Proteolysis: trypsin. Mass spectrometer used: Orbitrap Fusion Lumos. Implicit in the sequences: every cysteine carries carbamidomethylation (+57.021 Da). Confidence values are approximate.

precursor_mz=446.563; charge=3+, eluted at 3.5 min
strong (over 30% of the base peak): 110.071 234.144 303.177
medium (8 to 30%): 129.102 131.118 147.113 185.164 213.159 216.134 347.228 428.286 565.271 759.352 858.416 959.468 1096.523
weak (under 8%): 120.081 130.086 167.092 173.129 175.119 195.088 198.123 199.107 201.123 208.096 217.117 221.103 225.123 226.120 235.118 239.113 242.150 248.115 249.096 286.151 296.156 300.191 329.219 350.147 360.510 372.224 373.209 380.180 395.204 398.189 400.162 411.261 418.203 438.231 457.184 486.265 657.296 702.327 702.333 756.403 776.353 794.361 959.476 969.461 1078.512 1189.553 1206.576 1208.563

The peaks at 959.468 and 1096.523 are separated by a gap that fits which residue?
Gap of 137.055 observed, consistent with residue mass 137.059 for histidine (H).

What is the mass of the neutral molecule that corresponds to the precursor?
Taking the proton mass 1.00728 off the m/z and then multiplying by 3 gives 1336.667 Da.

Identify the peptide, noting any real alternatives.
#1 LQHTVGHFDQR	confident, 99%

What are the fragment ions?
110.071: imm H, 120.081: imm F, 175.119: y1, 225.123: b2-17, 242.150: b2, 286.151: y2-17, 303.177: y2, 380.180: y6^2, 395.204: int. HTVG, 400.162: int. HFD, 418.203: y3, 457.184: int. GHFD, 565.271: y4, 702.333: y5, 759.352: y6, 858.416: y7, 959.468: y8, 1078.512: y9-18, 1096.523: y9, 1206.576: y10-18